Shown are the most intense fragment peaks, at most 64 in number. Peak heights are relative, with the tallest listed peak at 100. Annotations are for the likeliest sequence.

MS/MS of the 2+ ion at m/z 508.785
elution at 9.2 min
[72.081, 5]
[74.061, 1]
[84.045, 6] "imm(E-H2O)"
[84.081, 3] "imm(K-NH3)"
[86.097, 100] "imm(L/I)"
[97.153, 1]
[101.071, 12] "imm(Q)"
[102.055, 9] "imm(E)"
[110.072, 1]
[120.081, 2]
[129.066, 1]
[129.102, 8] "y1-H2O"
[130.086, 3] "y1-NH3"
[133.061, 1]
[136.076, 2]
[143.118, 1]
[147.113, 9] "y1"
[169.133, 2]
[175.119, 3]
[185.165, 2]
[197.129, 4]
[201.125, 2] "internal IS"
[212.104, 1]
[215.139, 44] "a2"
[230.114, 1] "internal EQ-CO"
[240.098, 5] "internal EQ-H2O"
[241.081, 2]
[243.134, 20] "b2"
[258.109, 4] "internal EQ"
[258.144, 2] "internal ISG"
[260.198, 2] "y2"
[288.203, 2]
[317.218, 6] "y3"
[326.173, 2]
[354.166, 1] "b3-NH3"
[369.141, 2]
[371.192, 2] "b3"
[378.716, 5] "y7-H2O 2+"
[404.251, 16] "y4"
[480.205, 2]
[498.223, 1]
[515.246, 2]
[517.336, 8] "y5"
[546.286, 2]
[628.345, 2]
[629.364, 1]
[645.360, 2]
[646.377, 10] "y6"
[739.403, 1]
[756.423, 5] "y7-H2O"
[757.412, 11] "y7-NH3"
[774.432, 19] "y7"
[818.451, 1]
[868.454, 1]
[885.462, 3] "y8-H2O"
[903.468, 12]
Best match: LEQEISGLK
Confidence: almost certain
Mods: none; Elemental formula: C44H77N11O16; Calculated mass: 1015.5550 Da; Backbone bonds with an ion: 7 of 8; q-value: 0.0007; From protein: Myosin heavy chain isoform L (Mhc, A0A1B1NJ80); Residues: 950-958; Residues whose order the peaks leave open: L1-E2

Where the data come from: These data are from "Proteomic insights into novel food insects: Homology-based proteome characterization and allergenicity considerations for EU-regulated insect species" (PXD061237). Six edible insect species were profiled by nanoflow LC-MS/MS to build homology-based protein databases and detect allergens. The design compares species rather than treatments. Conditions of this sample: material: dried whole insect powder. The enzyme used for digestion was trypsin. Acquisition was done on Q Exactive HF.